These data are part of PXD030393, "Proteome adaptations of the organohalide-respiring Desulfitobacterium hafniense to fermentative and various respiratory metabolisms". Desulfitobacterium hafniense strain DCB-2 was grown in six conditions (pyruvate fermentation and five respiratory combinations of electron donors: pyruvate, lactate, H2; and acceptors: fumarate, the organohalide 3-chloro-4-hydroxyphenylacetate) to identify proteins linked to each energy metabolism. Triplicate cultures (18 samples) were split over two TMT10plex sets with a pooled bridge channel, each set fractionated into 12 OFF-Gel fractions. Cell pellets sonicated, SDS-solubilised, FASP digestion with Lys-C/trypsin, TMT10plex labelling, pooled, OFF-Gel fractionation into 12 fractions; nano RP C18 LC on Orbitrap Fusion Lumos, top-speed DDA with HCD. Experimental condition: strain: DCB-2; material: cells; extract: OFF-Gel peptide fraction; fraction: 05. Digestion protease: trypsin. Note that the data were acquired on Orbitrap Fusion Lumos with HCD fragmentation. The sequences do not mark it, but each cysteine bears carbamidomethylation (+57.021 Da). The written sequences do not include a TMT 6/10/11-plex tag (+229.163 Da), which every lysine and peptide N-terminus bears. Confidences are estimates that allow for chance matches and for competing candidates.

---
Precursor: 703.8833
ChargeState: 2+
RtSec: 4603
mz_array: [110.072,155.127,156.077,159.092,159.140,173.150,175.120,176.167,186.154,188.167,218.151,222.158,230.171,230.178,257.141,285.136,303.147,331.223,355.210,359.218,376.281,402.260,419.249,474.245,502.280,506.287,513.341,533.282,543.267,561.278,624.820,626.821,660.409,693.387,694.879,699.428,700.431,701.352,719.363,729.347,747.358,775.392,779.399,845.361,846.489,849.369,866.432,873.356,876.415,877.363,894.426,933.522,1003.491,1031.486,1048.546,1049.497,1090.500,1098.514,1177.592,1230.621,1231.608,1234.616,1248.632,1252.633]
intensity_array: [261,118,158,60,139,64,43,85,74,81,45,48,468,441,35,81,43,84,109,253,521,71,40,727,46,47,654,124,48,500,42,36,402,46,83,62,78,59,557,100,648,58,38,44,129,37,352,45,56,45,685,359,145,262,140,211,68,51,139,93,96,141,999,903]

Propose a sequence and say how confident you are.
EDSWFHK
Certainty: 0.99

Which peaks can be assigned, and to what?
  110.072 Imm-H
  159.092 Imm-W
  230.171 whole tag
  257.141 internal-FH-CO
  285.136 internal-FH
  331.223 a1
  359.218 b1
  376.281 y1
  474.245 b2
  513.341 y2
  533.282 a3
  543.267 b3-H2O
  561.278 b3
  660.409 y3
  694.879 parent-H2O 2+
  719.363 a4
  729.347 b4-H2O
  747.358 b4
  846.489 y4
  866.432 a5
  876.415 b5-H2O
  894.426 b5
  933.522 y5
  1003.491 a6
  1031.486 b6
  1048.546 y6